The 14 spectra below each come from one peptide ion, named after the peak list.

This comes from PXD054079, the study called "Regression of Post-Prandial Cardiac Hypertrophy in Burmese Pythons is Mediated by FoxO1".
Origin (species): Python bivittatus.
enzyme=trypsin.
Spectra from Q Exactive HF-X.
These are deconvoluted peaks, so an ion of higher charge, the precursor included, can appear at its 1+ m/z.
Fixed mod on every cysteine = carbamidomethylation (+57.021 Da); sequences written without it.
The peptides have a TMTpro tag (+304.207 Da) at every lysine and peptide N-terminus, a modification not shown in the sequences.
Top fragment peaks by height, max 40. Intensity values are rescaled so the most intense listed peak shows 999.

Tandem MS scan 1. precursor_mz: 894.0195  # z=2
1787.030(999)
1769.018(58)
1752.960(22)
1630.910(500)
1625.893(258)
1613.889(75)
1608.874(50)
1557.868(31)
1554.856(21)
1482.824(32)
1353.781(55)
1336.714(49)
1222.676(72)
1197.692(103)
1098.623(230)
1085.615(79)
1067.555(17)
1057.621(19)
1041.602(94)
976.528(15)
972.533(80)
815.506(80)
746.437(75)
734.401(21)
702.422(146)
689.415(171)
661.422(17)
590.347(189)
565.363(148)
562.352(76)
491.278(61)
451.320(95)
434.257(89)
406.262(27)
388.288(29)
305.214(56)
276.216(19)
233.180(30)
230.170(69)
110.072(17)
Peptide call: EGVVGPELHNK
ID confidence: 99%
Alternative assignments: none in contention
PTMs: only the fixed ones
Molecular formula: C67[13C]14H133N17[15N]4O23
Calculated mass: 1786.0234 Da
Mass error: +0.6 ppm
Measured neutral mass: 1786.024 Da
Fragment ions:
1787.030(999) (parent)
1769.018(58) (?)
1752.960(22) (?)
1630.910(500) (?)
1625.893(258) (?)
1613.889(75) (?)
1608.874(50) (?)
1557.868(31) (?)
1554.856(21) (?)
1482.824(32) (?)
1353.781(55) (y10)
1336.714(49) (b10)
1222.676(72) (b9)
1197.692(103) (y8)
1098.623(230) (y7)
1085.615(79) (b8)
1067.555(17) (?)
1057.621(19) (a8)
1041.602(94) (y6)
976.528(15) (?)
972.533(80) (b7)
815.506(80) (y4)
746.437(75) (b5)
734.401(21) (?)
702.422(146) (y3)
689.415(171) (b4)
661.422(17) (a4)
590.347(189) (b3)
565.363(148) (y2)
562.352(76) (a3)
491.278(61) (b2)
451.320(95) (y1)
434.257(89) (b1)
406.262(27) (a1)
388.288(29) (?)
305.214(56) (intact tag)
276.216(19) (?)
233.180(30) (?)
230.170(69) (?)
110.072(17) (Imm-H)

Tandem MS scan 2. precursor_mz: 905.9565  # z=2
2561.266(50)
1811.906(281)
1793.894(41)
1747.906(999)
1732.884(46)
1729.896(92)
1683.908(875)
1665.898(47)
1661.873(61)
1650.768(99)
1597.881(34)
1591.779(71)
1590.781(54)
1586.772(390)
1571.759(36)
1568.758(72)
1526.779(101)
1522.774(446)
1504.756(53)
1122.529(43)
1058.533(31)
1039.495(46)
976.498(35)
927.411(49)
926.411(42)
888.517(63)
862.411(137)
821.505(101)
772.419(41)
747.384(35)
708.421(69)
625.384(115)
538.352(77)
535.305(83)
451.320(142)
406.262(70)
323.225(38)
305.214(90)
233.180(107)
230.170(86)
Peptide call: TEM[Oxidation]EDLM[Oxidation]SSK
ID confidence: 90%
Alternative assignments: none in contention
PTMs: oxidation on M3 and oxidation on M7
Molecular formula: C62[13C]14H129N13[15N]4O28S2
Calculated mass: 1809.8985 Da
Mass error: -0.1 ppm
Measured neutral mass: 1809.898 Da
Fragment ions:
2561.266(50) (?)
1811.906(281) (?)
1793.894(41) (?)
1747.906(999) (?)
1732.884(46) (?)
1729.896(92) (?)
1683.908(875) (?)
1665.898(47) (?)
1661.873(61) (?)
1650.768(99) (?)
1597.881(34) (?)
1591.779(71) (?)
1590.781(54) (?)
1586.772(390) (?)
1571.759(36) (?)
1568.758(72) (?)
1526.779(101) (?)
1522.774(446) (?)
1504.756(53) (?)
1122.529(43) (b7-CH4SO)
1058.533(31) (?)
1039.495(46) (b6)
976.498(35) (?)
927.411(49) (?)
926.411(42) (b5)
888.517(63) (?)
862.411(137) (b5-CH4SO)
821.505(101) (y5-CH4SO)
772.419(41) (y4)
747.384(35) (b4-CH4SO)
708.421(69) (y4-CH4SO)
625.384(115) (y3)
538.352(77) (y2)
535.305(83) (b2)
451.320(142) (y1)
406.262(70) (b1)
323.225(38) (?)
305.214(90) (intact tag)
233.180(107) (?)
230.170(86) (?)

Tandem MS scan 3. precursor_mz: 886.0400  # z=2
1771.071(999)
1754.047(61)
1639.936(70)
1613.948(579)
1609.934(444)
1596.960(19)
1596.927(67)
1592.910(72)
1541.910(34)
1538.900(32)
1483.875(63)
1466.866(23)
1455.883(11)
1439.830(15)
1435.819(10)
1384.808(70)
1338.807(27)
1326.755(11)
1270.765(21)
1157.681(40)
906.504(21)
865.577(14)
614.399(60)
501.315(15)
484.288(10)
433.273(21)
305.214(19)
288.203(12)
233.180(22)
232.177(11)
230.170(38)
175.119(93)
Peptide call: QKYEINVLR
ID confidence: 99%
Alternative assignments: none in contention
PTMs: only the fixed ones
Molecular formula: C68[13C]14H137N17[15N]4O21
Calculated mass: 1770.0649 Da
Mass error: +0.3 ppm
Measured neutral mass: 1770.065 Da
Fragment ions:
1771.071(999) (parent)
1754.047(61) (?)
1639.936(70) (?)
1613.948(579) (?)
1609.934(444) (?)
1596.960(19) (b8)
1596.927(67) (?)
1592.910(72) (?)
1541.910(34) (?)
1538.900(32) (?)
1483.875(63) (b7)
1466.866(23) (?)
1455.883(11) (a7)
1439.830(15) (?)
1435.819(10) (?)
1384.808(70) (b6)
1338.807(27) (y8)
1326.755(11) (?)
1270.765(21) (b5)
1157.681(40) (b4)
906.504(21) (y7)
865.577(14) (b2)
614.399(60) (y5)
501.315(15) (y4)
484.288(10) (y4-NH3)
433.273(21) (b1)
305.214(19) (intact tag)
288.203(12) (y2)
233.180(22) (?)
232.177(11) (?)
230.170(38) (?)
175.119(93) (y1)

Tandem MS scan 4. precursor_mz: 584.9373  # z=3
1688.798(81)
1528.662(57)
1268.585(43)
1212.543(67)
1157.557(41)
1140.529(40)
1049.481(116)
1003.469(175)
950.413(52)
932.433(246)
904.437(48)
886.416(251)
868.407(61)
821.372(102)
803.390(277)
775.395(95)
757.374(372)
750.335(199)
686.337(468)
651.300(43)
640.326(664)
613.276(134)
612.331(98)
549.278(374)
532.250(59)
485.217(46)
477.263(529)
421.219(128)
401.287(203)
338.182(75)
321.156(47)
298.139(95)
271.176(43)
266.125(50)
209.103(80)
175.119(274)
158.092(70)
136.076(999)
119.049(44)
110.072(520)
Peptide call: GDYYEAHQM[Oxidation]YR
ID confidence: 99%
Alternative assignments: none in contention
PTMs: oxidation on M9
Molecular formula: C71[13C]7H110N18[15N]2O24S
Calculated mass: 1751.7898 Da
Mass error: +0.1 ppm
Measured neutral mass: 1751.790 Da
Fragment ions:
1688.798(81) (?)
1528.662(57) (?)
1268.585(43) (b8)
1212.543(67) (y9-CH4SO)
1157.557(41) (?)
1140.529(40) (b7)
1049.481(116) (y8-CH4SO)
1003.469(175) (b6)
950.413(52) (y7)
932.433(246) (b5)
904.437(48) (a5)
886.416(251) (y7-CH4SO)
868.407(61) (?)
821.372(102) (y6)
803.390(277) (b4)
775.395(95) (a4)
757.374(372) (y6-CH4SO)
750.335(199) (y5)
686.337(468) (y5-CH4SO)
651.300(43) (?)
640.326(664) (b3)
613.276(134) (y4)
612.331(98) (a3)
549.278(374) (y4-CH4SO)
532.250(59) (?)
485.217(46) (y3)
477.263(529) (b2)
421.219(128) (y3-CH4SO)
401.287(203) (?)
338.182(75) (y2)
321.156(47) (y2-NH3)
298.139(95) (?)
271.176(43) (?)
266.125(50) (internal-HQ)
209.103(80) (internal-AH)
175.119(274) (y1)
158.092(70) (y1-NH3)
136.076(999) (Imm-Y)
119.049(44) (?)
110.072(520) (Imm-H)

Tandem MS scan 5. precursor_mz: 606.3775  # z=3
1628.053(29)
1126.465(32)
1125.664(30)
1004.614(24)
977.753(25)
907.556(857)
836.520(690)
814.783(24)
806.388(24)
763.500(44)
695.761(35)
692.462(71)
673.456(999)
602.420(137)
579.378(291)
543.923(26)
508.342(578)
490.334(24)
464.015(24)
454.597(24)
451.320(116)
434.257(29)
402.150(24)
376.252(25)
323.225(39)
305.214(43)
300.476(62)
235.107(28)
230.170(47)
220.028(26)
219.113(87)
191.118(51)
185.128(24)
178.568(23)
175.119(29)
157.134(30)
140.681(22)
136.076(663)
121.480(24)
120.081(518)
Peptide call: ALLAYAFALAGK
ID confidence: 99%
Alternative assignments: none in contention
PTMs: only the fixed ones
Molecular formula: C75[13C]14H143N15[15N]4O20
Calculated mass: 1816.1108 Da
Mass error: -0.1 ppm
Measured neutral mass: 1816.111 Da
Fragment ions:
1628.053(29) (?)
1126.465(32) (?)
1125.664(30) (b8)
1004.614(24) (?)
977.753(25) (?)
907.556(857) (b6)
836.520(690) (b5)
814.783(24) (?)
806.388(24) (?)
763.500(44) (y5)
695.761(35) (?)
692.462(71) (y4)
673.456(999) (b4)
602.420(137) (b3)
579.378(291) (y3)
543.923(26) (?)
508.342(578) (y2)
490.334(24) (y2-H2O)
464.015(24) (?)
454.597(24) (?)
451.320(116) (y1)
434.257(29) (?)
402.150(24) (?)
376.252(25) (b1)
323.225(39) (?)
305.214(43) (intact tag)
300.476(62) (?)
235.107(28) (internal-AY)
230.170(47) (?)
220.028(26) (?)
219.113(87) (internal-AF)
191.118(51) (internal-AF-CO)
185.128(24) (internal-LA)
178.568(23) (?)
175.119(29) (?)
157.134(30) (internal-LA-CO)
140.681(22) (?)
136.076(663) (Imm-Y)
121.480(24) (?)
120.081(518) (Imm-F)

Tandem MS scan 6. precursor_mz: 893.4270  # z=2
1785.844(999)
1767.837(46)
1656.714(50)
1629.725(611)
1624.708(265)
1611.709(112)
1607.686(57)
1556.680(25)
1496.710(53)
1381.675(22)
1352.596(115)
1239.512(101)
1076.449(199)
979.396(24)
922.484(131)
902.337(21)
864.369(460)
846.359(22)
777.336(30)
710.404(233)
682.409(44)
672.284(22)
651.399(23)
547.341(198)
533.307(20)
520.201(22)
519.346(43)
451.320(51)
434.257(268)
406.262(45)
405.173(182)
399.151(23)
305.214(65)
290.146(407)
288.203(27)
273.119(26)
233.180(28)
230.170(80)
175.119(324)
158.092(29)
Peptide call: EIYPDSGSLDDDR
ID confidence: 99%
Alternative assignments: none in contention
PTMs: only the fixed ones
Molecular formula: C69[13C]7H117N17[15N]2O30
Calculated mass: 1784.8389 Da
Mass error: +0.3 ppm
Measured neutral mass: 1784.839 Da
Fragment ions:
1785.844(999) (parent)
1767.837(46) (?)
1656.714(50) (?)
1629.725(611) (?)
1624.708(265) (?)
1611.709(112) (?)
1607.686(57) (?)
1556.680(25) (?)
1496.710(53) (b11)
1381.675(22) (b10)
1352.596(115) (y12)
1239.512(101) (y11)
1076.449(199) (y10)
979.396(24) (y9)
922.484(131) (b5)
902.337(21) (?)
864.369(460) (y8)
846.359(22) (y8-H2O)
777.336(30) (y7)
710.404(233) (b3)
682.409(44) (a3)
672.284(22) (?)
651.399(23) (?)
547.341(198) (b2)
533.307(20) (?)
520.201(22) (y4)
519.346(43) (a2)
451.320(51) (?)
434.257(268) (b1)
406.262(45) (a1)
405.173(182) (y3)
399.151(23) (?)
305.214(65) (intact tag)
290.146(407) (y2)
288.203(27) (?)
273.119(26) (y2-NH3)
233.180(28) (?)
230.170(80) (?)
175.119(324) (y1)
158.092(29) (y1-NH3)

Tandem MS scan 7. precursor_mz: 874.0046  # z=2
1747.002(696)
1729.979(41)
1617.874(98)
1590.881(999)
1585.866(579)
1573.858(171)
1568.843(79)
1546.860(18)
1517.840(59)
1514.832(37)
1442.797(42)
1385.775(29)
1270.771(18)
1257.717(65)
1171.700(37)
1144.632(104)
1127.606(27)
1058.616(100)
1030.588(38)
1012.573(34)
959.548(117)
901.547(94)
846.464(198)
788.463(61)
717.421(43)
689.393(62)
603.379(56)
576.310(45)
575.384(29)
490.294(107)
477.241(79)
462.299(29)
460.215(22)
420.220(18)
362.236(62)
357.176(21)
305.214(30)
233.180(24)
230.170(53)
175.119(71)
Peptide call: GQINEIVLVGGSTR
ID confidence: 99%
Alternative assignments: none in contention
PTMs: only the fixed ones
Molecular formula: C69[13C]7H132N20[15N]2O24
Calculated mass: 1745.9960 Da
Mass error: -0.8 ppm
Measured neutral mass: 1745.995 Da
Fragment ions:
1747.002(696) (parent)
1729.979(41) (?)
1617.874(98) (?)
1590.881(999) (?)
1585.866(579) (?)
1573.858(171) (?)
1568.843(79) (?)
1546.860(18) (?)
1517.840(59) (?)
1514.832(37) (?)
1442.797(42) (?)
1385.775(29) (y13)
1270.771(18) (b9)
1257.717(65) (y12)
1171.700(37) (b8)
1144.632(104) (y11)
1127.606(27) (y11-NH3)
1058.616(100) (b7)
1030.588(38) (y10)
1012.573(34) (y10-H2O)
959.548(117) (b6)
901.547(94) (y9)
846.464(198) (b5)
788.463(61) (y8)
717.421(43) (b4)
689.393(62) (y7)
603.379(56) (b3)
576.310(45) (y6)
575.384(29) (a3)
490.294(107) (b2)
477.241(79) (y5)
462.299(29) (a2)
460.215(22) (y5-NH3)
420.220(18) (y4)
362.236(62) (b1)
357.176(21) (internal-INE)
305.214(30) (intact tag)
233.180(24) (?)
230.170(53) (?)
175.119(71) (y1)

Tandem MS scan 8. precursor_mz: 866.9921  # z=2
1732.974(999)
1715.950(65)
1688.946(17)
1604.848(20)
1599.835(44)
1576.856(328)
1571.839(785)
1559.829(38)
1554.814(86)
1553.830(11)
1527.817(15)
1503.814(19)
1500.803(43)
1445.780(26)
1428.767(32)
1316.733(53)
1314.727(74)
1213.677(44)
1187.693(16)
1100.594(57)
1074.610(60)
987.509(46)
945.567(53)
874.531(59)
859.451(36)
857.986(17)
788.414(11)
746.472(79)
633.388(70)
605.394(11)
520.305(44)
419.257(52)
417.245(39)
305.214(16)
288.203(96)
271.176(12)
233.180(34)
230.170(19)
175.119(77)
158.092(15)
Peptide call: NTLLQAELEELR
ID confidence: 99%
Alternative assignments: none in contention
PTMs: only the fixed ones
Molecular formula: C69[13C]7H130N18[15N]2O25
Calculated mass: 1731.9692 Da
Mass error: +0.3 ppm
Measured neutral mass: 1731.970 Da
Fragment ions:
1732.974(999) (parent)
1715.950(65) (?)
1688.946(17) (?)
1604.848(20) (?)
1599.835(44) (?)
1576.856(328) (?)
1571.839(785) (?)
1559.829(38) (?)
1554.814(86) (?)
1553.830(11) (?)
1527.817(15) (?)
1503.814(19) (?)
1500.803(43) (?)
1445.780(26) (b10)
1428.767(32) (?)
1316.733(53) (b9)
1314.727(74) (y11)
1213.677(44) (y10)
1187.693(16) (b8)
1100.594(57) (y9)
1074.610(60) (b7)
987.509(46) (y8)
945.567(53) (b6)
874.531(59) (b5)
859.451(36) (y7)
857.986(17) (parent-H2O 2+)
788.414(11) (y6)
746.472(79) (b4)
633.388(70) (b3)
605.394(11) (a3)
520.305(44) (b2)
419.257(52) (b1)
417.245(39) (y3)
305.214(16) (intact tag)
288.203(96) (y2)
271.176(12) (y2-NH3)
233.180(34) (?)
230.170(19) (?)
175.119(77) (y1)
158.092(15) (y1-NH3)

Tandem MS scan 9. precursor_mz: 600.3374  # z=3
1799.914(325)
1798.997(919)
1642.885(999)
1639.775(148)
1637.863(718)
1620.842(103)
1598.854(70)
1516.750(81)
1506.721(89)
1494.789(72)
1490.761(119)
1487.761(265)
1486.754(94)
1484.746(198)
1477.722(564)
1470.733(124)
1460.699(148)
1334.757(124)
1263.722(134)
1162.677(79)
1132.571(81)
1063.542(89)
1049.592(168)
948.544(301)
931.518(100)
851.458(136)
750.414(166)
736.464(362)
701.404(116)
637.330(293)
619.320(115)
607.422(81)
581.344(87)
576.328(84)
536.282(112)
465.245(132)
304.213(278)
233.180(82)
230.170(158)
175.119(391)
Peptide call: CATITPDEKR
ID confidence: 99%
Alternative assignments: none in contention
PTMs: only the fixed ones
Molecular formula: C64[13C]14H133N17[15N]4O24S
Calculated mass: 1797.9904 Da
Mass error: -0.0 ppm
Measured neutral mass: 1797.990 Da
Fragment ions:
1799.914(325) (?)
1798.997(919) (parent)
1642.885(999) (?)
1639.775(148) (?)
1637.863(718) (?)
1620.842(103) (?)
1598.854(70) (?)
1516.750(81) (?)
1506.721(89) (?)
1494.789(72) (?)
1490.761(119) (?)
1487.761(265) (?)
1486.754(94) (?)
1484.746(198) (?)
1477.722(564) (?)
1470.733(124) (?)
1460.699(148) (?)
1334.757(124) (y9)
1263.722(134) (y8)
1162.677(79) (y7)
1132.571(81) (?)
1063.542(89) (b7)
1049.592(168) (y6)
948.544(301) (y5)
931.518(100) (y5-NH3)
851.458(136) (b5)
750.414(166) (b4)
736.464(362) (y3)
701.404(116) (?)
637.330(293) (b3)
619.320(115) (b3-H2O)
607.422(81) (y2)
581.344(87) (?)
576.328(84) (?)
536.282(112) (b2)
465.245(132) (b1)
304.213(278) (y2 2+)
233.180(82) (?)
230.170(158) (?)
175.119(391) (y1)

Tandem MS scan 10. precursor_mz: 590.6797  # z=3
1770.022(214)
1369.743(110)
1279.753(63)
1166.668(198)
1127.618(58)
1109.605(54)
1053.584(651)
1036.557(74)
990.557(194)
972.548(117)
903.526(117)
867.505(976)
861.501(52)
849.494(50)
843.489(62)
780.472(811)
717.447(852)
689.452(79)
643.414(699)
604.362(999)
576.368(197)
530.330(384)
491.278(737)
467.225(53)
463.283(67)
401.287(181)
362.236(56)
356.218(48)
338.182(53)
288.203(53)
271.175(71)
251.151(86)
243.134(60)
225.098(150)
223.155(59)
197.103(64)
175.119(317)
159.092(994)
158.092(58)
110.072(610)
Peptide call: GEILWSHLELLR
ID confidence: 99%
Alternative assignments: none in contention
PTMs: only the fixed ones
Molecular formula: C76[13C]7H133N19[15N]2O21
Calculated mass: 1769.0160 Da
Mass error: +0.7 ppm
Measured neutral mass: 1769.017 Da
Fragment ions:
1770.022(214) (parent)
1369.743(110) (b9)
1279.753(63) (y10)
1166.668(198) (y9)
1127.618(58) (b7)
1109.605(54) (b7-H2O)
1053.584(651) (y8)
1036.557(74) (y8-NH3)
990.557(194) (b6)
972.548(117) (b6-H2O)
903.526(117) (b5)
867.505(976) (y7)
861.501(52) (?)
849.494(50) (y7-H2O)
843.489(62) (?)
780.472(811) (y6)
717.447(852) (b4)
689.452(79) (a4)
643.414(699) (y5)
604.362(999) (b3)
576.368(197) (a3)
530.330(384) (y4)
491.278(737) (b2)
467.225(53) (internal-SHLE)
463.283(67) (a2)
401.287(181) (y3)
362.236(56) (b1)
356.218(48) (internal-EIL)
338.182(53) (internal-SHL)
288.203(53) (y2)
271.175(71) (y2-NH3)
251.151(86) (internal-HL)
243.134(60) (internal-EI)
225.098(150) (internal-SH)
223.155(59) (internal-HL-CO)
197.103(64) (internal-SH-CO)
175.119(317) (y1)
159.092(994) (Imm-W)
158.092(58) (y1-NH3)
110.072(610) (Imm-H)

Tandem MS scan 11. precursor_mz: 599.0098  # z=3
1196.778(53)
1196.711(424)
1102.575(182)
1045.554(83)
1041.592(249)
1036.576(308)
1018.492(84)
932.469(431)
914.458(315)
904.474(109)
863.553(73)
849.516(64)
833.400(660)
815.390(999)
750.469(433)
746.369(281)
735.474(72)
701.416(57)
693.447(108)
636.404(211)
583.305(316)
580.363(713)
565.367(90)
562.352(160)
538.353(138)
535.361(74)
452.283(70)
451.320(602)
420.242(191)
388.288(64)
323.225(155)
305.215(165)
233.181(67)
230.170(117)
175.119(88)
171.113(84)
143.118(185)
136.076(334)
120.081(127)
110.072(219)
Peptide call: DYYSVLGIEK
ID confidence: 99%
Alternative assignments: none in contention
PTMs: only the fixed ones
Molecular formula: C71[13C]14H133N13[15N]4O24
Calculated mass: 1794.0060 Da
Mass error: +0.8 ppm
Measured neutral mass: 1794.008 Da
Fragment ions:
1196.778(53) (?)
1196.711(424) (?)
1102.575(182) (b7)
1045.554(83) (b6)
1041.592(249) (?)
1036.576(308) (?)
1018.492(84) (?)
932.469(431) (b5)
914.458(315) (b5-H2O)
904.474(109) (a5)
863.553(73) (y5)
849.516(64) (?)
833.400(660) (b4)
815.390(999) (b4-H2O)
750.469(433) (y4)
746.369(281) (b3)
735.474(72) (?)
701.416(57) (?)
693.447(108) (y3)
636.404(211) (?)
583.305(316) (b2)
580.363(713) (y2)
565.367(90) (?)
562.352(160) (y2-H2O)
538.353(138) (?)
535.361(74) (?)
452.283(70) (?)
451.320(602) (y1)
420.242(191) (b1)
388.288(64) (?)
323.225(155) (?)
305.215(165) (intact tag)
233.181(67) (?)
230.170(117) (?)
175.119(88) (?)
171.113(84) (internal-LG)
143.118(185) (internal-LG-CO)
136.076(334) (Imm-Y)
120.081(127) (?)
110.072(219) (?)

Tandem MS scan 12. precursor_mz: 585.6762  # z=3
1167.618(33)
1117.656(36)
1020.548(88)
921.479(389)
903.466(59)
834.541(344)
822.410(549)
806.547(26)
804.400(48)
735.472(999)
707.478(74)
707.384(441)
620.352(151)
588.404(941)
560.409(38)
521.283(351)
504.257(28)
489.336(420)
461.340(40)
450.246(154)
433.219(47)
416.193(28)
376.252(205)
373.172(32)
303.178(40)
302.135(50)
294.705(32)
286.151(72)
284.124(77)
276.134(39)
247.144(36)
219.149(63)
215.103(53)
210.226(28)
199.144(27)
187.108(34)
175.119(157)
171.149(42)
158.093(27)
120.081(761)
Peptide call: AIVFVVDSVAFQR
ID confidence: 99%
Alternative assignments: none in contention
PTMs: only the fixed ones
Molecular formula: C76[13C]7H132N18[15N]2O21
Calculated mass: 1754.0051 Da
Mass error: +0.9 ppm
Measured neutral mass: 1754.007 Da
Fragment ions:
1167.618(33) (y10)
1117.656(36) (b8-H2O)
1020.548(88) (y9)
921.479(389) (y8)
903.466(59) (y8-H2O)
834.541(344) (b5)
822.410(549) (y7)
806.547(26) (a5)
804.400(48) (y7-H2O)
735.472(999) (b4)
707.478(74) (a4)
707.384(441) (y6)
620.352(151) (y5)
588.404(941) (b3)
560.409(38) (a3)
521.283(351) (y4)
504.257(28) (y4-NH3)
489.336(420) (b2)
461.340(40) (a2)
450.246(154) (y3)
433.219(47) (y3-NH3)
416.193(28) (?)
376.252(205) (b1)
373.172(32) (internal-DSVA)
303.178(40) (y2)
302.135(50) (internal-VDS)
294.705(32) (?)
286.151(72) (y2-NH3)
284.124(77) (internal-VDS-H2O)
276.134(39) (internal-FQ)
247.144(36) (internal-VF)
219.149(63) (internal-VF-CO)
215.103(53) (internal-VD)
210.226(28) (?)
199.144(27) (internal-VV)
187.108(34) (internal-SV)
175.119(157) (y1)
171.149(42) (internal-VV-CO)
158.093(27) (y1-NH3)
120.081(761) (Imm-F)

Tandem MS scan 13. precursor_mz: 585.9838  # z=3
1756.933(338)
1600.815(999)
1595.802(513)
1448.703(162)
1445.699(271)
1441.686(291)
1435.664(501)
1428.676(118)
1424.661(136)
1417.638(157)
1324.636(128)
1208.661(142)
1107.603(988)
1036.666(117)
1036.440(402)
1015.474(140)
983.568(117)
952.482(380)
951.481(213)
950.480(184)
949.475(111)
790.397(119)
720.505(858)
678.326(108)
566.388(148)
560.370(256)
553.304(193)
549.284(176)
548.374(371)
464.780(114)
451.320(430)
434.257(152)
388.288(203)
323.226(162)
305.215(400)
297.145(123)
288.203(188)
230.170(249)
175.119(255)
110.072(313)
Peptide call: EDENEDLRK
ID confidence: 98%
Alternative assignments: none in contention
PTMs: only the fixed ones
Molecular formula: C61[13C]14H124N16[15N]4O27
Calculated mass: 1754.9296 Da
Mass error: -0.0 ppm
Measured neutral mass: 1754.930 Da
Fragment ions:
1756.933(338) (?)
1600.815(999) (?)
1595.802(513) (?)
1448.703(162) (?)
1445.699(271) (?)
1441.686(291) (?)
1435.664(501) (?)
1428.676(118) (?)
1424.661(136) (?)
1417.638(157) (?)
1324.636(128) (?)
1208.661(142) (?)
1107.603(988) (?)
1036.666(117) (?)
1036.440(402) (b6)
1015.474(140) (?)
983.568(117) (?)
952.482(380) (?)
951.481(213) (?)
950.480(184) (?)
949.475(111) (?)
790.397(119) (?)
720.505(858) (y3)
678.326(108) (b3)
566.388(148) (?)
560.370(256) (?)
553.304(193) (?)
549.284(176) (b2)
548.374(371) (?)
464.780(114) (?)
451.320(430) (y1)
434.257(152) (b1)
388.288(203) (?)
323.226(162) (?)
305.215(400) (intact tag)
297.145(123) (?)
288.203(188) (?)
230.170(249) (?)
175.119(255) (?)
110.072(313) (?)

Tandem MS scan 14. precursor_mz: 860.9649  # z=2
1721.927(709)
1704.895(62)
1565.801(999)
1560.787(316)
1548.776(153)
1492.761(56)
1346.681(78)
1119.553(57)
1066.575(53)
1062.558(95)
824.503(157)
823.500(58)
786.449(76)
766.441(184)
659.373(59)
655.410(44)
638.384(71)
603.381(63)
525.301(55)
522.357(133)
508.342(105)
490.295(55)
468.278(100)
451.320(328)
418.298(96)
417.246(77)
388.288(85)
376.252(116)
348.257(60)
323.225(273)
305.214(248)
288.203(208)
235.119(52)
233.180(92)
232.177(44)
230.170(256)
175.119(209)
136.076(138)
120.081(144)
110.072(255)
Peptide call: ANLMQAEIEELR
ID confidence: 90%
Alternative assignments: none in contention
PTMs: only the fixed ones
Molecular formula: C67[13C]7H126N18[15N]2O24S
Calculated mass: 1719.9150 Da
Mass error: +0.1 ppm
Measured neutral mass: 1719.915 Da
Fragment ions:
1721.927(709) (?)
1704.895(62) (?)
1565.801(999) (?)
1560.787(316) (?)
1548.776(153) (?)
1492.761(56) (?)
1346.681(78) (?)
1119.553(57) (?)
1066.575(53) (?)
1062.558(95) (b7)
824.503(157) (?)
823.500(58) (?)
786.449(76) (?)
766.441(184) (?)
659.373(59) (y5)
655.410(44) (?)
638.384(71) (?)
603.381(63) (b3)
525.301(55) (?)
522.357(133) (?)
508.342(105) (?)
490.295(55) (b2)
468.278(100) (?)
451.320(328) (?)
418.298(96) (?)
417.246(77) (y3)
388.288(85) (?)
376.252(116) (b1)
348.257(60) (a1)
323.225(273) (?)
305.214(248) (intact tag)
288.203(208) (y2)
235.119(52) (?)
233.180(92) (?)
232.177(44) (?)
230.170(256) (?)
175.119(209) (y1)
136.076(138) (?)
120.081(144) (?)
110.072(255) (?)